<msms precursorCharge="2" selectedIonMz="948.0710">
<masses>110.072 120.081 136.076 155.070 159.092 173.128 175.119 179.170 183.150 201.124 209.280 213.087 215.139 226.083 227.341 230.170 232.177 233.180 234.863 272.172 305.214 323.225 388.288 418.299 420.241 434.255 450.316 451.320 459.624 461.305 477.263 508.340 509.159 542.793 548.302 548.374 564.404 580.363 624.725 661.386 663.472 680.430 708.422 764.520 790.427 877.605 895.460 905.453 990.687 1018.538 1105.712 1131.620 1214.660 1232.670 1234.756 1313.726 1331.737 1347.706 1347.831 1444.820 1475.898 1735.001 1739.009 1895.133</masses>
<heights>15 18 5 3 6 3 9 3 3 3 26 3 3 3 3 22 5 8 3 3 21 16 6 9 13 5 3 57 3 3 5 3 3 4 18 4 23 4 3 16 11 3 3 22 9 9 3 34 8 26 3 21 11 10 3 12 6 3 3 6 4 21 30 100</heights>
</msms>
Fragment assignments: y1 at 451.320; y2 at 564.404; y3 at 663.472; y4 at 764.520; y5 at 877.605; y6 at 990.687; y7 at 1105.712; y8 at 1234.756; y9 at 1347.831; y11 at 1475.898; b1 at 420.241; b2 at 477.263; b3 at 548.302; b4 at 661.386; b5 at 790.427; b6 at 905.453; b7 at 1018.538; b8 at 1131.620; b9 at 1232.670; b10 at 1331.737; b11 at 1444.820; b9-H2O at 1214.660; b10-H2O at 1313.726; precursor at 1895.133; int. TV-CO at 173.128; int. TV at 201.124; int. IT at 215.139; cleaved tag at 305.214
Best hit: [TMTpro]-DGAIEDIITVLK[TMTpro]
Certainty: 99%
Next best: none
Modifications: a TMTpro tag on the N-terminus and a TMTpro tag on K12; Chemical formula: C73[13C]14H149N15[15N]4O26; Precursor error: +0.1 ppm; Explained intensity: 63%; Bond coverage: 11 of 11; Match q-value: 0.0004; Measured neutral mass: 1894.127 Da; Residues whose order the peaks leave open: none

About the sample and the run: The sample was obtained from Python bivittatus. The proteins were cleaved with trypsin. The mass spectrometer used for acquisition was Q Exactive HF-X. The software merged each recognised isotope cluster into one peak at charge 1.